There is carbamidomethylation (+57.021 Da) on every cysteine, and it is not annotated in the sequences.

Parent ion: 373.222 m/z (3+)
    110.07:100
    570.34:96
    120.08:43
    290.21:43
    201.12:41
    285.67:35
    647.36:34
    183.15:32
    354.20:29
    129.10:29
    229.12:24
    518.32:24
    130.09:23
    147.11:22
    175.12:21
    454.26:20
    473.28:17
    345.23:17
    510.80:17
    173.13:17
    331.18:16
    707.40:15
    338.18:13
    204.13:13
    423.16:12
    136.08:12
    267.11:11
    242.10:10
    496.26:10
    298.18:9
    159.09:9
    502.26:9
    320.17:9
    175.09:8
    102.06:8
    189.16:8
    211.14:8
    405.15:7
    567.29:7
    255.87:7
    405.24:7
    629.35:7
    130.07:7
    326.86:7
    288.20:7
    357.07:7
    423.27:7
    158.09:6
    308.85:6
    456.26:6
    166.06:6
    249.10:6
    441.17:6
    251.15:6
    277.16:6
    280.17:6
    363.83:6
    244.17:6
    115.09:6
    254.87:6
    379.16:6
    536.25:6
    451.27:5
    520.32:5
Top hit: PLSIHPQGIR (confidence 99%)
PTMs: none
Backbone bonds with an ion: 9 of 9
Protein: Coagulation factor V (F5, P12259)
Species: Homo sapiens
Observed mass: 1116.644 Da
Fragment ions:
175.12 y1
288.20 y2
345.23 y3
473.28 y4
570.34 y5
285.67 y5^2
707.40 y6
354.20 y6^2
454.26 y8^2
510.80 y9^2
211.14 b2
298.18 b3
158.09 y1-NH3
456.26 y4-NH3
277.16 y5-NH3^2
280.17 b3-H2O
183.15 a2
173.13 LS-CO internal
201.12 LS internal
251.15 IH internal
320.17 SIH-H2O internal
338.18 SIH internal
451.27 LSIH internal
110.07 H immonium

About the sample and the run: This one is from Homo sapiens. Conditions of this sample: material: blood plasma. Digestion protease: trypsin. Method used for fragmentation: HCD.